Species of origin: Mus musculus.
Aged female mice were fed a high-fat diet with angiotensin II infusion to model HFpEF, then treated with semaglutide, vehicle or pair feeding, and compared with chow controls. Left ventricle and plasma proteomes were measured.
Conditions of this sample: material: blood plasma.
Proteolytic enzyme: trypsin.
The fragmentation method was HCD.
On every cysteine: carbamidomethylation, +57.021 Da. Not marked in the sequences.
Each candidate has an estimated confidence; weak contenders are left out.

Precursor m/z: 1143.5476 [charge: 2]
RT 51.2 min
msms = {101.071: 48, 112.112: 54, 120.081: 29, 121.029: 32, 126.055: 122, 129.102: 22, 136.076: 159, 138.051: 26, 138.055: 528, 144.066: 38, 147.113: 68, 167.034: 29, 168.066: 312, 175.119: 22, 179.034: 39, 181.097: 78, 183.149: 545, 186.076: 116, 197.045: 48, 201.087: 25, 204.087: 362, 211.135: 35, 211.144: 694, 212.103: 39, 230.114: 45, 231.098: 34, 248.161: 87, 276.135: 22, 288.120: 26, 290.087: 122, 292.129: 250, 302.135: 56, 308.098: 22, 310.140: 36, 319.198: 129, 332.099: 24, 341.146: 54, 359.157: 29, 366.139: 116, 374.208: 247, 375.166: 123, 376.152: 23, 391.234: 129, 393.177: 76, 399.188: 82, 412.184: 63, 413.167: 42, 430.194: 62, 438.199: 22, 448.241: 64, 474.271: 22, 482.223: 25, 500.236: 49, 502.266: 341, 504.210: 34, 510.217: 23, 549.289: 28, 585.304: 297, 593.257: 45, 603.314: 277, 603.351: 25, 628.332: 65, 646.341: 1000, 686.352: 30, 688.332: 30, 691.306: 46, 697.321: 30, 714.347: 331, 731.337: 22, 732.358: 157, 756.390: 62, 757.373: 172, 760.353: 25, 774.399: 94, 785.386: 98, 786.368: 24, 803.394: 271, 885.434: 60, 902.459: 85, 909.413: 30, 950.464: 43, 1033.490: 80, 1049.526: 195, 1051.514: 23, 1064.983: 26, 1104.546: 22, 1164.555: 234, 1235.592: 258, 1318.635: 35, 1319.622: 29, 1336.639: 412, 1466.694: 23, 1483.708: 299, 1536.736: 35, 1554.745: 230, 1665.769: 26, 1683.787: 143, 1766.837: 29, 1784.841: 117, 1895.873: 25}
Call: [+26.0157]-ALYQTEAFTADFQQPTEATK
Assignment confidence: 85%
PTMs: an acetaldehyde adduct on the N-terminus
Calculated monoisotopic mass: 2285.0852 Da
Precursor mass error: -2.0 ppm
Protein: Serine protease inhibitor A3M (Serpina3m, Q03734)
Residues: 157-176
Organism: Mus musculus
Measured neutral mass: 2285.081 Da
Residues whose order the peaks leave open: A1-L2
Ion assignments: 101.071 is imm. Q, 120.081 is imm. F, 129.102 is y1-H2O+, 136.076 is imm. Y, 147.113 is y1+, 183.149 is a2+, 201.087 is EA internal, 211.144 is b2+, 212.103 is QT-H2O internal, 230.114 is QT internal, 231.098 is TE internal, 248.161 is y2+, 276.135 is FQ internal, 288.120 is TAD internal, 292.129 is YQ internal, 302.135 is TEA internal, 319.198 is y3+, 341.146 is QTE-H2O internal, 359.157 is QTE internal, 374.208 is b3+, 375.166 is YQT-H2O internal, 393.177 is YQT internal, 399.188 is PTEA internal, 430.194 is QTEA internal, 448.241 is y4+, 474.271 is a4+, 500.236 is PTEAT internal, 502.266 is b4+, 549.289 is y5+, 585.304 is b5-H2O+, 603.314 is b5+, 628.332 is y6-H2O+, 646.341 is y6+, 714.347 is b6-H2O+, 732.358 is b6+, 756.390 is y7-H2O+, 757.373 is y7-NH3+, 774.399 is y7+, 785.386 is b7-H2O+, 786.368 is b7-NH3+, 803.394 is b7+, 885.434 is y8-NH3+, 902.459 is y8+, 950.464 is b8+, 1049.526 is y9+, 1051.514 is b9+, 1104.546 is b10-H2O+, 1164.555 is y10+, 1235.592 is y11+, 1318.635 is y12-H2O+, 1319.622 is y12-NH3+, 1336.639 is y12+, 1466.694 is y13-NH3+, 1483.708 is y13+, 1536.736 is y14-H2O+, 1554.745 is y14+, 1665.769 is y15-H2O+, 1683.787 is y15+, 1766.837 is y16-H2O+, 1784.841 is y16+, 1895.873 is y17-NH3+